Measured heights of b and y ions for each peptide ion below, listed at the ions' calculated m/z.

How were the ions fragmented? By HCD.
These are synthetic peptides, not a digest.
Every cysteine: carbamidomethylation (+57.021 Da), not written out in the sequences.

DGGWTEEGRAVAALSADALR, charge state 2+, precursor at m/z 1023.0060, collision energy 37
175.119[54] y1
230.077[5] b3
288.203[6] y2
359.240[100] y3
416.156[3] b4
474.267[5] y4
517.204[3] b5
530.228[2] b10^2
545.304[4] y5
607.354[3] y12^2
615.281[7] b12^2
632.336[11] y6
635.865[28] y13^2
646.247[3] b6
650.799[3] b13^2
700.386[18] y14^2
745.420[6] y7
815.431[4] y16^2
816.457[14] y8
887.495[20] y9
936.982[5] y18^2
965.492[91] y19^2
986.563[13] y10
988.412[5] b9
1057.600[18] y11
1059.449[3] b10
1158.517[4] b11
1229.555[3] b12
1300.592[10] b13
1413.676[4] b14
1500.708[3] b15
1571.745[9] b16
1686.772[23] b17
1757.809[4] b18

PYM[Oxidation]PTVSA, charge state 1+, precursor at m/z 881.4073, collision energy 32
177.087[4] y2
261.123[52] b2
276.155[4] y3
377.203[2] y4
408.159[100] b3
474.256[29] y5
606.259[6] b5
621.291[5] y6
705.328[5] b6
792.360[2] b7

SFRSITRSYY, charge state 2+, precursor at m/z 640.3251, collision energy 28
182.081[58] y1
235.108[17] b2
345.145[29] y2
391.209[33] b3
424.741[67] b7^2
468.257[29] b8^2
478.241[8] b4
523.275[17] y8^2
549.788[79] b9^2
588.278[8] y4
591.325[21] b5
596.809[8] y9^2
689.325[25] y5
692.373[17] b6
802.409[25] y6
889.441[100] y7

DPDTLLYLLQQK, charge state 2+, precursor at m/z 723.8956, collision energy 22
147.113[11] y1
213.087[8] b2
275.171[19] y2
328.114[19] b3
403.230[62] y3
429.162[42] b4
516.314[55] y4
542.246[53] b5
617.856[2] y10^2
629.398[47] y5
655.330[75] b6
666.382[11] y11^2
792.461[100] y6
818.393[33] b7
905.545[78] y7
931.477[38] b8
1018.630[31] y8
1044.561[36] b9
1119.677[12] y9
1172.620[8] b10
1234.704[7] y10
1300.678[5] b11

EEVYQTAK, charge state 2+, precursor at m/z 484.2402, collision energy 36
147.113[82] y1
218.150[35] y2
259.092[40] b2
319.198[100] y3
447.256[37] y4
610.320[98] y5
709.388[32] y6
750.330[45] b6

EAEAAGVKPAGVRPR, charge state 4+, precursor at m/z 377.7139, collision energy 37
175.119[4] y1
201.087[11] b2
251.489[1] y7^3
272.172[7] y2
292.685[2] y5^2
294.187[2] y8^3
328.204[5] y6^2
346.217[8] y10^3
369.896[13] y11^3
376.730[100] y7^2
393.575[2] y12^3
428.273[2] y3
440.777[38] y8^2
490.312[4] y9^2
518.822[20] y10^2
554.341[9] y11^2
584.363[4] y5
589.859[2] y12^2
655.400[7] y6
752.453[25] y7
880.548[2] y8

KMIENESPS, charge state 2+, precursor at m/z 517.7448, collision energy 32
203.103[100] y2
260.143[1] b2
290.135[5] y3
373.181[1] b6^2
373.227[6] b3
502.269[5] b4
616.312[5] b5
745.355[9] b6
832.387[24] b7

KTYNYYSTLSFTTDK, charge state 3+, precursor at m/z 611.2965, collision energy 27
147.113[2] y1
262.140[6] y2
363.187[10] y3
406.213[3] y7^2
417.195[3] b6^2
460.711[3] b7^2
464.235[16] y4
507.256[8] b4
611.304[52] y5
670.320[51] b5
698.336[100] y6
811.420[29] y7
833.383[12] b6
912.467[18] y8
920.415[3] b7
999.499[24] y9
1021.463[24] b8

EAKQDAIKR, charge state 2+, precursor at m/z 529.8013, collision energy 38
175.119[100] y1
303.214[12] y2
416.298[12] y3
429.761[14] y7^2
457.241[4] b4
465.280[7] y8^2
487.335[44] y4
602.362[69] y5
730.421[88] y6
858.516[16] y7

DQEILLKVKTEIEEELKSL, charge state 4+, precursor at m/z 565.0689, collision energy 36
132.102[31] y1
219.134[72] y2
230.660[6] y4^2
244.093[100] b2
347.229[85] y3
373.135[67] b3
460.313[63] y4
486.219[28] b4
589.356[41] y5
591.352[15] y15^3
599.304[15] b5
629.047[20] y16^3
649.372[17] b11^2
672.061[30] y17^3
709.393[37] y12^2
712.388[15] b6
718.398[67] y6
773.440[17] y13^2
829.982[13] y14^2
847.441[31] y7
886.524[20] y15^2
939.551[9] b8

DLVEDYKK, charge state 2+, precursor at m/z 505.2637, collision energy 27
147.113[7] y1
229.118[73] b2
275.208[4] y2
328.187[12] b3
391.208[26] y6^2
438.271[12] y3
447.750[14] y7^2
457.229[2] b4
553.298[15] y4
572.256[1] b5
682.341[67] y5
735.320[1] b6
781.409[100] y6

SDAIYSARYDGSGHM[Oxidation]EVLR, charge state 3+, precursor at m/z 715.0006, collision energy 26
203.066[15] b2
274.103[46] b3
387.187[15] b4
501.245[15] y9^2
797.376[31] y14^2
878.907[100] y15^2
935.449[23] y16^2
970.968[15] y17^2
1142.511[8] b10